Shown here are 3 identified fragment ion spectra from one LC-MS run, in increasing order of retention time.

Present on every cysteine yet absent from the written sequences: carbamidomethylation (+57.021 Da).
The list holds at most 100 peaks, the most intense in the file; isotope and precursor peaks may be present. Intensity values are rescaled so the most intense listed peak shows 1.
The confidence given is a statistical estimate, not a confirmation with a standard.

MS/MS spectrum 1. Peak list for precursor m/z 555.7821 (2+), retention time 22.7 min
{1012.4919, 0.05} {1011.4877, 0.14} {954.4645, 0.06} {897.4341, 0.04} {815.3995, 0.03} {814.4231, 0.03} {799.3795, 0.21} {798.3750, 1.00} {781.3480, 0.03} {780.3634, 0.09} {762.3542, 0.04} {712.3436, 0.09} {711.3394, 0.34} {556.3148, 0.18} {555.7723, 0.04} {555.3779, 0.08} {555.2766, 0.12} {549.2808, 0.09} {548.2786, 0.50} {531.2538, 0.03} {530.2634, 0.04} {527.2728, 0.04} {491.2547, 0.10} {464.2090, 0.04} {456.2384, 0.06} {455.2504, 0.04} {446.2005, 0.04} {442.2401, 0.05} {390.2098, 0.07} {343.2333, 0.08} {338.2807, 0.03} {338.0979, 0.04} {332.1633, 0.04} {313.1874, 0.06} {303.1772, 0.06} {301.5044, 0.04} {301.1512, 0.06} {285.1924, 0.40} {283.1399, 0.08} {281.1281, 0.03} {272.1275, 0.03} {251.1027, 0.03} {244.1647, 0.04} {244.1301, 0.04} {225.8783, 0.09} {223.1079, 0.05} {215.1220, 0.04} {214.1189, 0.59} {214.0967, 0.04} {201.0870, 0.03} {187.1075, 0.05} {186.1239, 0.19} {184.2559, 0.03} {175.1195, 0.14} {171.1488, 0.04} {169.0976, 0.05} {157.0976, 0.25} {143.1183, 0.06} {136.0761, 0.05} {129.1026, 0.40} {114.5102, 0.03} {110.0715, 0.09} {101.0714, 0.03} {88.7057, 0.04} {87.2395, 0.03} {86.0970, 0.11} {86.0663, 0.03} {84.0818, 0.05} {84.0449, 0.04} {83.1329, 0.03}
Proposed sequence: VGGVSYGTGTGR
Estimated probability: 99%
Species: Streptomyces peucetius
Observed mass: 1109.550 Da
Matched peaks: 129.1026 [a2+], 136.0761 [imm Y], 157.0976 [b2+], 169.0976 [int VS-H2O], 175.1195 [y1+], 186.1239 [a3+], 187.1075 [int VS], 214.1189 [b3+], 215.1220 [b3+ M+1], 223.1079 [int SY-CO], 244.1301 [int GVS], 251.1027 [int SY], 285.1924 [a4+], 301.1512 [int GGVS], 313.1874 [b4+], 390.2098 [y4+], 491.2547 [y5+], 530.2634 [y6-H2O+], 531.2538 [y6-NH3+], 548.2786 [y6+], 549.2808 [y6+ M+1], 711.3394 [y7+], 712.3436 [y7+ M+1], 780.3634 [y8-H2O+], 781.3480 [y8-NH3+], 798.3750 [y8+], 799.3795 [y8+ M+1], 954.4645 [y10+], 1011.4877 [y11+], 1012.4919 [y11+ M+1]

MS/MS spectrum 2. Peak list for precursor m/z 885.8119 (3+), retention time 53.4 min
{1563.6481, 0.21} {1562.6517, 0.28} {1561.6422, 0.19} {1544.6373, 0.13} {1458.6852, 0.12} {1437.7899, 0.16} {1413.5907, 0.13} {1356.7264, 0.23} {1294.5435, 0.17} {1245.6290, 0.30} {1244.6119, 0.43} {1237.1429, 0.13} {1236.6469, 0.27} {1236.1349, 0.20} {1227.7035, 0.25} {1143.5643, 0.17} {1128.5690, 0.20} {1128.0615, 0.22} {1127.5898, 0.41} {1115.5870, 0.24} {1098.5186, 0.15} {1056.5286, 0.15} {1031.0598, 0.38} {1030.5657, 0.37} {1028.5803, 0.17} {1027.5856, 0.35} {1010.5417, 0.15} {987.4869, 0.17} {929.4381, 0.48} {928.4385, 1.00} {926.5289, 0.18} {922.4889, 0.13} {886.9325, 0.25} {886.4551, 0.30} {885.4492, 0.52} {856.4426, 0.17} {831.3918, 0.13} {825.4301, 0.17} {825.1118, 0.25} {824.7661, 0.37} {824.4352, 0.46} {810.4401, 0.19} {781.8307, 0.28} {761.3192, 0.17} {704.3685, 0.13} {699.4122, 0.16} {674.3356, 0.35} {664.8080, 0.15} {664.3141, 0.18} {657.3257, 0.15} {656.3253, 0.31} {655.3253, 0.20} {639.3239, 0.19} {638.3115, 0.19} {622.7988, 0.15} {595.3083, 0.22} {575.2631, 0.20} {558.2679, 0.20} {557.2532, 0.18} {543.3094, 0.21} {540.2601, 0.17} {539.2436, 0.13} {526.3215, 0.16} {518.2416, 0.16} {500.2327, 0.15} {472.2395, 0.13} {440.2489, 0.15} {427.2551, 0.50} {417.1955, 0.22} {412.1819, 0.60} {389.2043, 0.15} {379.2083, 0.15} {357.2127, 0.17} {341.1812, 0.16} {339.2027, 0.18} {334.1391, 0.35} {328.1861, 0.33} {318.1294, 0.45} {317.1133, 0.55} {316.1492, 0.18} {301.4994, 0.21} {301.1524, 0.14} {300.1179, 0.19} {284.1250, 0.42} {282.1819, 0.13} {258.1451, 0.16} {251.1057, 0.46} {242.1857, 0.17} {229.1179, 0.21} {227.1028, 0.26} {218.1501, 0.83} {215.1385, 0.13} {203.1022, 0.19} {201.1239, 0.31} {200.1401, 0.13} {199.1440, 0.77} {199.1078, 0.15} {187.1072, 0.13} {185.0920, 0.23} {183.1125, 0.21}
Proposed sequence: ALPGEQPHDLLQETVTNIRPLDAK
Estimated probability: 90%
Species: Streptomyces peucetius
Observed mass: 2654.414 Da
Matched peaks: 200.1401 [y2-H2O+], 201.1239 [y2-NH3+], 218.1501 [y2+], 282.1819 [b3+], 316.1492 [y3-NH3+], 339.2027 [b4+], 543.3094 [y5+], 699.4122 [y6+], 824.4352 [y22+++], 824.7661 [y22+++ M+1], 856.4426 [b16-H2O++], 926.5289 [y8+], 1010.5417 [y9-NH3+], 1027.5856 [y9+], 1028.5803 [y9+ M+1], 1030.5657 [y18++], 1031.0598 [y18++ M+1], 1227.7035 [y11+], 1236.1349 [y22++], 1236.6469 [y22++ M+1], 1237.1429 [y22++ M+2], 1356.7264 [y12+]
Probably co-isolated: VVLDVTSKPPGTIEWE (2+), giving 199.1440 [b2+], 334.1391 [y2+], 427.2551 [b4+], 526.3215 [b5+], 831.3918 [y7+], 928.4385 [y8+], 1056.5286 [y9+], 1143.5643 [y10+], 1244.6119 [y11+]

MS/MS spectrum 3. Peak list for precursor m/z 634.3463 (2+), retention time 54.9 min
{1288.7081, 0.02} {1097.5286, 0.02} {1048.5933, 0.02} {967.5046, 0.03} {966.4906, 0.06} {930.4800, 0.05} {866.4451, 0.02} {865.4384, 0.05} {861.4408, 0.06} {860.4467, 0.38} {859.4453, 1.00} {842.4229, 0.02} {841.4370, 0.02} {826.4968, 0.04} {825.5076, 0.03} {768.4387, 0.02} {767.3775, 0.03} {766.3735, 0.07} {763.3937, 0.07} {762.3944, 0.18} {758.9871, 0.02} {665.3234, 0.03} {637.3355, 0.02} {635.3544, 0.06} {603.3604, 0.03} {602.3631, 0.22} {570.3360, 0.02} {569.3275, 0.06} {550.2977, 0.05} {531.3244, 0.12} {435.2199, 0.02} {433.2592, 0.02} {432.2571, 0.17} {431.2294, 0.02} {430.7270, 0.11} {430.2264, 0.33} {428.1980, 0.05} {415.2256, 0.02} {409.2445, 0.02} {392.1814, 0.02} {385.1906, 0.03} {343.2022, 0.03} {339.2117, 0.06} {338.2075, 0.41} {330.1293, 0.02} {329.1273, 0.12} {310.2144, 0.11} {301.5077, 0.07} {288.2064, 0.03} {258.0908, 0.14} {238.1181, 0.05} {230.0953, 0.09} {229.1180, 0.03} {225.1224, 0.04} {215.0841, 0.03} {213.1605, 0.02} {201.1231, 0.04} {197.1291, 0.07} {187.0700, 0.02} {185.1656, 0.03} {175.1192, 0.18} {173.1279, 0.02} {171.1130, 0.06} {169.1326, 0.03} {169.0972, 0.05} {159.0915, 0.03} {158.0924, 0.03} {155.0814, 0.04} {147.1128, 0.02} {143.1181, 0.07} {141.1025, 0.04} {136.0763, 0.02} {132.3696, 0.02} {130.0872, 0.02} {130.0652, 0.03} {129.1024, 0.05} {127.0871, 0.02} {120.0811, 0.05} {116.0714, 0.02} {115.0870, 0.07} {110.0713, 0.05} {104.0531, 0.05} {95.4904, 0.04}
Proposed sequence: [Gln->pyro-Glu]-QILAPCAVGSLR
Estimated probability: 99%
Observed mass: 1266.678 Da
Matched peaks: 141.1025 [int AP-CO], 143.1181 [int AV-CO], 158.0924 [y1-NH3+], 169.0972 [int AP], 171.1130 [int AV], 173.1279 [int SL-CO], 175.1192 [y1+], 197.1291 [a2+], 201.1231 [int SL], 225.1224 [b2+], 230.0953 [int PC-CO], 258.0908 [int PC], 288.2064 [y2+], 310.2144 [a3+], 329.1273 [int APC], 330.1293 [int APC M+1], 338.2075 [b3+], 339.2117 [b3+ M+1], 409.2445 [b4+], 415.2256 [y4-NH3+], 428.1980 [int PCAV], 430.2264 [y8++], 430.7270 [y8++ M+1], 431.2294 [y8++ M+2], 432.2571 [y4+], 433.2592 [y4+ M+1], 531.3244 [y5+], 602.3631 [y6+], 762.3944 [y7+], 763.3937 [y7+ M+1], 841.4370 [y8-H2O+], 842.4229 [y8-NH3+], 859.4453 [y8+], 860.4467 [y8+ M+1], 930.4800 [y9+]

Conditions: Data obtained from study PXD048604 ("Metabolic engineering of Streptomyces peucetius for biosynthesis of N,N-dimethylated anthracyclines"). The sample originates from Streptomyces peucetius subsp. caesius. The proteins were cleaved with trypsin. MS2 spectra: HCD, acquired on Q Exactive HF.